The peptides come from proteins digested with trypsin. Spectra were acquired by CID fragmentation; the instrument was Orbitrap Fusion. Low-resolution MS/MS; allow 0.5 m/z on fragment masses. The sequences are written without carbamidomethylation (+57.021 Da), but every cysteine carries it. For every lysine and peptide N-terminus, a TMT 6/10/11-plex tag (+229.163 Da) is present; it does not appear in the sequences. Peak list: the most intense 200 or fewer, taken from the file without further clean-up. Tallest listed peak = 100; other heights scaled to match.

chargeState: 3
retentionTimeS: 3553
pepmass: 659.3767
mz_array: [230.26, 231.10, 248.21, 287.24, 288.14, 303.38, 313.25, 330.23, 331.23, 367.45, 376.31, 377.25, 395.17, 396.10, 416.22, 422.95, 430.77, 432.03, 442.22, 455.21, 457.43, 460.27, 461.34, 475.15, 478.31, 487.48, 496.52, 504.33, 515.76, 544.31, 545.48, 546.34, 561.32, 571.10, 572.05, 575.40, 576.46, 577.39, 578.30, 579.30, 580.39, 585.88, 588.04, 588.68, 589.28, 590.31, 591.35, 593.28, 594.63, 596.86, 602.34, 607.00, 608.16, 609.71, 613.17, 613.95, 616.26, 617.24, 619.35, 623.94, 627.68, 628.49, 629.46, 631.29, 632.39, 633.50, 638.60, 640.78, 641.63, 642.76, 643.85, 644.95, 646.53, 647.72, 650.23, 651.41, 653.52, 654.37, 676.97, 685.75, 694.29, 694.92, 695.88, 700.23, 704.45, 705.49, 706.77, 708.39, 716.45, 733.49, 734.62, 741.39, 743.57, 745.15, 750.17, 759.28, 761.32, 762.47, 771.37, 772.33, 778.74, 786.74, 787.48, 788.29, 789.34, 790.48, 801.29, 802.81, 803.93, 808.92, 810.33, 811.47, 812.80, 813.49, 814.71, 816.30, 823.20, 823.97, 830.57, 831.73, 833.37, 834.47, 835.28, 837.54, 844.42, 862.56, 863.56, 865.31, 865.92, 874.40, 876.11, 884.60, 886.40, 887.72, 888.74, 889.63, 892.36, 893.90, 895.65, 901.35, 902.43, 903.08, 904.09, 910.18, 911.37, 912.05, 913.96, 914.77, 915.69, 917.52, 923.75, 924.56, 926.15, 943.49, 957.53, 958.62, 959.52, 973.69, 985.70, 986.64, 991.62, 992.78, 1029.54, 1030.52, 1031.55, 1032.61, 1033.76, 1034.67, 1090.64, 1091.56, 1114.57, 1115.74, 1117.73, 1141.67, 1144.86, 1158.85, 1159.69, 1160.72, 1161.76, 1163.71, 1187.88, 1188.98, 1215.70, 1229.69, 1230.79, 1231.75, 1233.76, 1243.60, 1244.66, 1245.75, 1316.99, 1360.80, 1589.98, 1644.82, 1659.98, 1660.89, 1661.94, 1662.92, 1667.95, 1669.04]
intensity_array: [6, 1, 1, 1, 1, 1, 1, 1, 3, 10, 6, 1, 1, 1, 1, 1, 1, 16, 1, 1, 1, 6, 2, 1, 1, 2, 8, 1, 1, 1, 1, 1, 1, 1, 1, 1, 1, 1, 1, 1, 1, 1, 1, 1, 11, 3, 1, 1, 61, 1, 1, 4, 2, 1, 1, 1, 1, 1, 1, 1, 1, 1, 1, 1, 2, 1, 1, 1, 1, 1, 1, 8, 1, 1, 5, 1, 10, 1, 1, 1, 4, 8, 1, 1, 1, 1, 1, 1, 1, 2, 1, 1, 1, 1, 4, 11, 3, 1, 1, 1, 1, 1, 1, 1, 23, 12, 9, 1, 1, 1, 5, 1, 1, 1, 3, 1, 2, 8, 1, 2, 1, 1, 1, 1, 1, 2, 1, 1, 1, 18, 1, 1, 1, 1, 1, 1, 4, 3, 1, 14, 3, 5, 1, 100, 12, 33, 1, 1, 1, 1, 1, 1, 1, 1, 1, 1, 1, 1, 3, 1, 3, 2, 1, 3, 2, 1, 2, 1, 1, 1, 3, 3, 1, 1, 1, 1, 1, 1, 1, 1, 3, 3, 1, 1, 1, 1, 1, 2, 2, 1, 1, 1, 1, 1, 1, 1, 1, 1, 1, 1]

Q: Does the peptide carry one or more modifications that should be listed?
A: No, none.

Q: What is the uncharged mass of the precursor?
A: That works out to 1975.108 Da: (m/z − 1.00728) × 3.

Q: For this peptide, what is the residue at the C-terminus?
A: Lysine, i.e. K.

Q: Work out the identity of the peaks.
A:
y(1) +K	376.31
y(2) +K	733.49
y(2) 2+	367.45
y(3) +E	862.56
y(3) 2+	432.03
y(4) +E	991.62
y(4) 2+	496.52
y(6) +PV	1187.88
y(6) 2+	594.63
y(8) 2+ +AE	694.29
y(9) 2+ +E	759.28
b(1) +T	331.23
b(2) +E	460.27
b(3) +E	589.28
b(5) +AE	789.34
b(7) +PV	985.70
b(8) +E	1114.57
b(10) 2+ +EK	801.29
precursor-H2O 3+	653.52
y(1) 13C	377.25
b(2) 13C	461.34
b(3) 13C	590.31
y(2) 13C	734.62
b(5) 13C	790.48
y(3) 13C	863.56
b(7) 13C	986.64
y(4) 13C	992.78

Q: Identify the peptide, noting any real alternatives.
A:
#1 TEEAEPVEEKK - confident

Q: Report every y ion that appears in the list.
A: y1, y2, y3, y4, y6, y8 and y9.

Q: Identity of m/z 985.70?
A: m/z: 985.70 | Ion: b(7) | Description: the first 7 residues (TEEAEPV), charge 1+